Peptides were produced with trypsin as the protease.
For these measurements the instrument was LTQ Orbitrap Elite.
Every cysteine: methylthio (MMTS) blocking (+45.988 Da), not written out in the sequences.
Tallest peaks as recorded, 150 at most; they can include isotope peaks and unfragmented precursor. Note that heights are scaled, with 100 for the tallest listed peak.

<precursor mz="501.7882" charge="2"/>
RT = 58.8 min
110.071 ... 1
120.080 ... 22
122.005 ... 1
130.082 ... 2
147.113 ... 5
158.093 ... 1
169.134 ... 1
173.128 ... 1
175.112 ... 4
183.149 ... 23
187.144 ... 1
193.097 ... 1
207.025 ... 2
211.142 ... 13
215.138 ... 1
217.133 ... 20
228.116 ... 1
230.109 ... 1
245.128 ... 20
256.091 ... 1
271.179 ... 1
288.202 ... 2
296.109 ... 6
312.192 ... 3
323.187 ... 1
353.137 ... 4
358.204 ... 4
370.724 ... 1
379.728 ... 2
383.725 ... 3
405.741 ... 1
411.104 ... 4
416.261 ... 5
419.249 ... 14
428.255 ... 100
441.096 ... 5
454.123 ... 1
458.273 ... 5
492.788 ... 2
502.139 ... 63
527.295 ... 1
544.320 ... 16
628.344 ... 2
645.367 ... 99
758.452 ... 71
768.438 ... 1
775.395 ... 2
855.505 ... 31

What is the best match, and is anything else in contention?
FPITQQLR
Reliability: confident

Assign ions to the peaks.
428.255 y7++
645.367 y5+
758.452 y6+
855.505 y7+
183.149 int(PI-CO)
120.080 F immonium
245.128 b2+
217.133 a2+
544.320 y4+
419.249 y7-H2O++
211.142 int(PI)
416.261 y3+
312.192 int(PIT)
628.344 y5-NH3+
288.202 y2+
492.788 parent-H2O++
379.728 y6++
271.179 y2-NH3+
323.187 y5++
527.295 y4-NH3+
215.138 int(IT)
370.724 y6-H2O++
187.144 int(IT-CO)
158.093 y1-NH3+